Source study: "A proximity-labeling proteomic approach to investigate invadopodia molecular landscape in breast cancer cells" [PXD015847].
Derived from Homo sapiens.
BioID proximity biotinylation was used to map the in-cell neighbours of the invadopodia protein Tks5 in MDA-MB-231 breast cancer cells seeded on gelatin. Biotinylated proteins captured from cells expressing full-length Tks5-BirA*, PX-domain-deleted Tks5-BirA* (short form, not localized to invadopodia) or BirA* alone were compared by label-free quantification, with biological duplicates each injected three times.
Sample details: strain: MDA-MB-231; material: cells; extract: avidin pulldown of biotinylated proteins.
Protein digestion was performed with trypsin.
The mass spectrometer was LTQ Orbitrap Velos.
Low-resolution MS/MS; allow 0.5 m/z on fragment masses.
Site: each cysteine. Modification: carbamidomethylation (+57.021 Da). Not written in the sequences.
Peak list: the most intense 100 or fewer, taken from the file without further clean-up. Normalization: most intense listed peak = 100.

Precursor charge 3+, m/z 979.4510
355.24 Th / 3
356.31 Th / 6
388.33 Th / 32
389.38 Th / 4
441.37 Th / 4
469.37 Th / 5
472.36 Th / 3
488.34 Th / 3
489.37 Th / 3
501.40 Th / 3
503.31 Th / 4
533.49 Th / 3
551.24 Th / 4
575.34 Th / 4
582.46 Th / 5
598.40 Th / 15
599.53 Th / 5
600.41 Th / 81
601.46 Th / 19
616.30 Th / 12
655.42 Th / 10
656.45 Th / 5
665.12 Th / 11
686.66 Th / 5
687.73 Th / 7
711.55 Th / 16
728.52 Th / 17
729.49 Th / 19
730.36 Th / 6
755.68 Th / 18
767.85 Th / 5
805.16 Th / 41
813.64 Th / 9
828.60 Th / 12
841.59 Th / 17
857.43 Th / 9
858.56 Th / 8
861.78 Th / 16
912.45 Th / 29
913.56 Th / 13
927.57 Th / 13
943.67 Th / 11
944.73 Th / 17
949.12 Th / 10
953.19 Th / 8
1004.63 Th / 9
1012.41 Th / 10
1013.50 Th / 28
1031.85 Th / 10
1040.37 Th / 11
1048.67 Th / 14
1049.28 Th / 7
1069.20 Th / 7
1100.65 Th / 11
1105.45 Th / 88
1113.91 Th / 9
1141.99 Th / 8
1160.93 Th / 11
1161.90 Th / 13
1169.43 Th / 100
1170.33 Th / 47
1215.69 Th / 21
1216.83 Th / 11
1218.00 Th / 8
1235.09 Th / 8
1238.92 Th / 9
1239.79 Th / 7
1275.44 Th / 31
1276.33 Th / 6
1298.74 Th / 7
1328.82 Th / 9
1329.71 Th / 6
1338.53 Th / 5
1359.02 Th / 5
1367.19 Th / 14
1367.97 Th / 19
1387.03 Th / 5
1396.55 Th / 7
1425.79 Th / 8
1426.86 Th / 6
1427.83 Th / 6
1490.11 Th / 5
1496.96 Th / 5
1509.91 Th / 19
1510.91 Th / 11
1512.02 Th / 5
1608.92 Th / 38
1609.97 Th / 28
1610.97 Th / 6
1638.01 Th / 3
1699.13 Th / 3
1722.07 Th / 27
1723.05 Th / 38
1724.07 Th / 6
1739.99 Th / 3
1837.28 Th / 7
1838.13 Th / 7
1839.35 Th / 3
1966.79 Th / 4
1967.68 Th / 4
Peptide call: FGELEGWAPSHYLVLDENEQPDPSGK plus a sodium ion in place of a proton (+21.982 Da), site not determined
Confidence: good
Source protein: SH3 and PX domain-containing protein 2A (SH3PXD2A, Q5TCZ1)
Protein positions: 882-907
Neutral mass: 2935.331 Da
Marked peaks: [(388.33, "y4"), (503.31, "y5 +D"), (600.41, "y6 +P"), (728.52, "y7 +Q"), (857.43, "y8 +E"), (1100.65, "y10 +EN"), (1215.69, "y11 +D"), (1328.82, "y12 +L"), (665.12, "y12++"), (1048.67, "y19++"), (1141.99, "y20++ +W"), (356.31, "b3 +FGE[+21.9819]"), (469.37, "b4 +L"), (598.40, "b5 +E"), (655.42, "b6 +G"), (841.59, "b7 +W"), (912.45, "b8 +A"), (1509.91, "b13"), (755.68, "b13++"), (1608.92, "b14 +V"), (805.16, "b14++"), (1722.07, "b15 +L"), (861.78, "b15++"), (1105.45, "b19++"), (1169.43, "b20++ +Q"), (1275.44, "b22++ +PD"), (582.46, "y6-H2O"), (711.55, "y7-NH3"), (1031.85, "b18-H2O++"), (441.37, "a4"), (389.38, "y4 isotope"), (599.53, "b5 isotope"), (601.46, "y6 isotope"), (656.45, "b6 isotope"), (913.56, "b8 isotope"), (1216.83, "y11 isotope"), (1329.71, "y12 isotope"), (1510.91, "b13 isotope"), (1609.97, "b14 isotope")]